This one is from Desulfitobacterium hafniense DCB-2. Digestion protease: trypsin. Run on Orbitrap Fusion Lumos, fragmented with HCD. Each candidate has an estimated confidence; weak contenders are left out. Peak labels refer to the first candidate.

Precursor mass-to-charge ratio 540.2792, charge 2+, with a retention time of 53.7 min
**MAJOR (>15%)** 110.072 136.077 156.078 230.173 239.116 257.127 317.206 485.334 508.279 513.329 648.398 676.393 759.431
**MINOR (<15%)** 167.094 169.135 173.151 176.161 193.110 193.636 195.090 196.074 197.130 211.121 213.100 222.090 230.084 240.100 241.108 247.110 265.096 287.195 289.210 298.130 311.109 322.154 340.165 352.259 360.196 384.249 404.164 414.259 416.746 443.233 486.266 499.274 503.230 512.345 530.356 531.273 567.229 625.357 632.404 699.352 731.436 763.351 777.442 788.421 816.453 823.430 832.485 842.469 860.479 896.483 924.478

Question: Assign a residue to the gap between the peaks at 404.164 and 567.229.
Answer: A difference of 163.065 is observed; it matches tyrosine (Y), residue mass 163.063.

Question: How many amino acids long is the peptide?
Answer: Number of residues: 7.

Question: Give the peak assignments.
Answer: 110.072 is Imm-H | 136.077 is Imm-Y | 156.078 is y1 | 169.135 is internal PV-CO | 197.130 is internal PV | 230.173 is tag ion | 239.116 is y2-H2O | 257.127 is y2 | 289.210 is a1 | 311.109 is internal YM[+15.9949] | 317.206 is b1 | 340.165 is y3-CH4SO | 360.196 is internal PVY | 404.164 is y3 | 414.259 is b2 | 485.334 is a3 | 503.230 is y4-CH4SO | 508.279 is precursor-CH4SO++ | 513.329 is b3 | 531.273 is precursor-H2O++ | 567.229 is y4 | 648.398 is a4 | 676.393 is b4 | 699.352 is y6-CH4SO | 759.431 is b5-CH4SO | 763.351 is y6 | 823.430 is b5 | 860.479 is b6-CH4SO | 896.483 is a6 | 924.478 is b6

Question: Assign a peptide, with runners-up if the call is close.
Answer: [+229.1629]-SPVYM[+15.9949]TH
P(correct): 99%
Alternatives: none in contention

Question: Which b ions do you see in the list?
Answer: b1, b2, b3, b4, b5 and b6.

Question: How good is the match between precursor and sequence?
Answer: The error is +10.9 ppm relative to the theoretical m/z of 540.2733.